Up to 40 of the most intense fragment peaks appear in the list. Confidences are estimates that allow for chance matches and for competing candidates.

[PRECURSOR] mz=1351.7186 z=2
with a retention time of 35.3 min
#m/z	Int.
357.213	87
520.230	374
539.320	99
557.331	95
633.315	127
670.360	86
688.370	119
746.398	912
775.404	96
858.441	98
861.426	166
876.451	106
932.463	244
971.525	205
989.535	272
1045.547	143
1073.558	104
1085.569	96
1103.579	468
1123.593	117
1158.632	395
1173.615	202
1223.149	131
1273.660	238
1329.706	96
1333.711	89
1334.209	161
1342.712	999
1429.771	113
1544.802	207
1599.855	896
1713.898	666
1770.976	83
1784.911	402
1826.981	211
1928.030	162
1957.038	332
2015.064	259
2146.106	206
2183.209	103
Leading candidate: EKVTVMSTINPTKDLLADLIGC(+57.02)QR, very high, 99%
Calculated mass: 2701.4143 Da
Intensity explained: 91%
Protein match: Serine/threonine-protein kinase PRP4 homolog (PRP4K, Q13523)
Protein's organism: Homo sapiens
Precursor neutral mass: 2701.423 Da
Assignments:
| m/z | ion |
|---|---|
| 520.230 | y4+ |
| 633.315 | y5+ |
| 746.398 | y6+ |
| 861.426 | y7+ |
| 932.463 | y8+ |
| 1045.547 | y9+ |
| 1158.632 | y10+ |
| 1273.660 | y11+ |
| 1599.855 | y14+ |
| 1713.898 | y15+ |
| 1826.981 | y16+ |
| 1928.030 | y17+ |
| 2015.064 | y18+ |
| 2146.106 | y19+ |
| 1073.558 | y19++ |
| 1173.615 | y21++ |
| 1223.149 | y22++ |
| 357.213 | b3+ |
| 557.331 | b5+ |
| 688.370 | b6+ |
| 775.404 | b7+ |
| 876.451 | b8+ |
| 989.535 | b9+ |
| 1103.579 | b10+ |
| 1429.771 | b13+ |
| 1544.802 | b14+ |
| 1770.976 | b16+ |
| 1957.038 | b18+ |
| 2183.209 | b20+ |
| 539.320 | b5-H2O+ |
| 670.360 | b6-H2O+ |
| 858.441 | b8-H2O+ |
| 971.525 | b9-H2O+ |
| 1085.569 | b10-H2O+ |
| 1342.712 | parent-H2O++ |

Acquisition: The sample originates from Homo sapiens. Recorded for this sample: strain: HEK293T; material: cells; treatment: control immunoprecipitation. Digest: trypsin. MS2 fragmentation method: HCD.